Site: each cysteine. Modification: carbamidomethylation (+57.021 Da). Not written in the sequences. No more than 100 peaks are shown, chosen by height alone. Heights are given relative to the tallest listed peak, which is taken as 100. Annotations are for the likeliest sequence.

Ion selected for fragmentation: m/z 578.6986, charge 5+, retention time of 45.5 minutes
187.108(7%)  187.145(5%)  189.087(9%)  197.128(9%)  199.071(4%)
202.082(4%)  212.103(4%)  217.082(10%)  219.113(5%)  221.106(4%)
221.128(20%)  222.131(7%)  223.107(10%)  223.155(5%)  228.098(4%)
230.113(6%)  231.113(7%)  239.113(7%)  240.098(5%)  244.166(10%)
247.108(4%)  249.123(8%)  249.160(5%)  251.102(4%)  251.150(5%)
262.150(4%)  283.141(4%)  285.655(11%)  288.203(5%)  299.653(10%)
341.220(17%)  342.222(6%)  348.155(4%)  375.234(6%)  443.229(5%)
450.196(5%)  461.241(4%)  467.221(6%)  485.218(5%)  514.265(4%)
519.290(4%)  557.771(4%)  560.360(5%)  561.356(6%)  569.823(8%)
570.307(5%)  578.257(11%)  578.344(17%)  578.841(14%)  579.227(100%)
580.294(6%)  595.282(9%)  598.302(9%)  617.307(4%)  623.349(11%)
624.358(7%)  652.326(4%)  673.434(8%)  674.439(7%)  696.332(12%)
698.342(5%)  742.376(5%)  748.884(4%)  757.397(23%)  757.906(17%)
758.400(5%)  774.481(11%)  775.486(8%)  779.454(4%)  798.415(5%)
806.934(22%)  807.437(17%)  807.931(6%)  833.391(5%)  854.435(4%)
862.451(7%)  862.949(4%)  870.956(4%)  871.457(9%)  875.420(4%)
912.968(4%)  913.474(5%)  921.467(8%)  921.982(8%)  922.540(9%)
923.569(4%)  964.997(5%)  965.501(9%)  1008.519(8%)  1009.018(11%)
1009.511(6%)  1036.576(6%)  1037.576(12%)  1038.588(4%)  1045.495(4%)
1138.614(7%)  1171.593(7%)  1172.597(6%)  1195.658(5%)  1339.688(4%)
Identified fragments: 467.221 y3 | 595.282 y4 | 696.332 y5 | 833.391 y6 | 1171.593 y9 | 443.229 y10+++ | 757.397 y12++ | 806.934 y13++ | 870.956 y14++ | 921.467 y15++ | 1008.519 y17++ | 197.128 b2 | 461.241 b4 | 598.302 b5 | 299.653 b5++ | 964.997 b17++ | 450.196 y3-NH3 | 748.884 y12-NH3++ | 798.415 y13-NH3++ | 862.451 y14-NH3++ | 912.968 y15-NH3++ | 570.307 a5 | 807.437 y13++ isotope | 862.949 y14-NH3++ isotope | 871.457 y14++ isotope | 913.474 y15-NH3++ isotope | 965.501 b17++ isotope | 1009.018 y17++ isotope | 1009.511 y17++ 2nd isotope | 1172.597 y9 isotope
Peptide candidates: {"[+26.0157]-LGYTHLYSSTQVSVRPLQHTQYER": "85%"}
Modified residues: an acetaldehyde adduct on the N-terminus | Bond coverage: 15 of 23 | Precursor neutral mass: 2888.457 Da | Residues whose order the peaks leave open: L1-G2, Y3-T4, L6-Y7, S13-V14, P16-L17, Y22-R24

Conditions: The origin of the sample is Homo sapiens. The sample: material: cells (anti-HA immunoprecipitate); genotype: HA-iRhom2 wild type; treatment: GFP control; medium: DMEM high glucose with 10% FBS; extract: anti-HA pull-down, on-bead tryptic digest. Digestion of the proteins employed trypsin. Run on Q Exactive, fragmented with HCD.